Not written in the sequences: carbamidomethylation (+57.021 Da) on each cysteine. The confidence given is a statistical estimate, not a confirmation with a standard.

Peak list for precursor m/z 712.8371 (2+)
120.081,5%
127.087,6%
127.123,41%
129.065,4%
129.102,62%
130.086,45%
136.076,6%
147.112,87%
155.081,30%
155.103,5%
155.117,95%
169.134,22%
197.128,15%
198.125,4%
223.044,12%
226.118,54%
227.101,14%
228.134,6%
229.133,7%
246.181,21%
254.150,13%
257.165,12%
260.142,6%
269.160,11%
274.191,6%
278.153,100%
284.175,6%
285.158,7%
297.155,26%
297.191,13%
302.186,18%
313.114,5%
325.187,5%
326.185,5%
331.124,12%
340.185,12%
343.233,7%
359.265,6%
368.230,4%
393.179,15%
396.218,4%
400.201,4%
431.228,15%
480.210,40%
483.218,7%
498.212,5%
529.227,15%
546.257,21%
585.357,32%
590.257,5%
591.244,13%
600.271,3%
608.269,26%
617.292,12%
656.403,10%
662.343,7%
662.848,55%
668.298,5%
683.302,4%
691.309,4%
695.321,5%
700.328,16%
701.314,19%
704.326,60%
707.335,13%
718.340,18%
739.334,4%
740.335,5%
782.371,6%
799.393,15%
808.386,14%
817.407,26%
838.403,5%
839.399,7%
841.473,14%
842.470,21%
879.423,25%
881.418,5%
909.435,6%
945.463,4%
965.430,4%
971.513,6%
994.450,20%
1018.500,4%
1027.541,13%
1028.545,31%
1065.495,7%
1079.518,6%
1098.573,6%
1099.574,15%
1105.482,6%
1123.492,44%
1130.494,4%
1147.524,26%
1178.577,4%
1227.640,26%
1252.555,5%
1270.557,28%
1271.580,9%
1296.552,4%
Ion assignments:
ion	m/z
y1	147.112
y2	278.153
y3	393.179
y4	480.210
y5	608.269
y6	707.335
y7	808.386
y8	879.423
y9	994.450
y10	1123.492
y11	1270.557
b1	155.117
b2	302.186
b3	431.228
b4	546.257
b5	617.292
b6	718.340
b7	817.407
b8	945.463
b10	1147.524
y1-H2O	129.102
y1-NH3	130.086
y2-H2O	260.142
y5-H2O	590.257
y5-NH3	591.244
y10-H2O	1105.482
y11-H2O	1252.555
b2-H2O	284.175
b2-NH3	285.158
b4-NH3	529.227
b5-NH3	600.271
b6-H2O	700.328
b6-NH3	701.314
b7-H2O	799.393
b7-H2O++	400.201
b10-NH3	1130.494
a1	127.123
a2	274.191
precursor-NH3++	704.326
internal VQ	228.134
internal QSD-H2O	313.114
internal QSD	331.124
Imm-F	120.081
Candidate: [Delta:H(2)C(2)]-KFEDATVQSDMK
Match confidence: fairly high
Also possible: none found
Monoisotopic mass: 1423.6653 Da
Share of listed intensity explained: 61%
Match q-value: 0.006
Measured neutral mass: 1423.660 Da
Order taken from the database: none

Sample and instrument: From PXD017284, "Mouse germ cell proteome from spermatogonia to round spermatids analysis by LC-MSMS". The sample was obtained from Mus musculus. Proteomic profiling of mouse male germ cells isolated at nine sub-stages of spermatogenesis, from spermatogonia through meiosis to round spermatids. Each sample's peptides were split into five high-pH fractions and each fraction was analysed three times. Sample details: material: male germ cells; time: round spermatids; fraction: fraction 1. Proteins were proteolysed with trypsin. Fragment spectra were generated by HCD and measured on Q Exactive HF.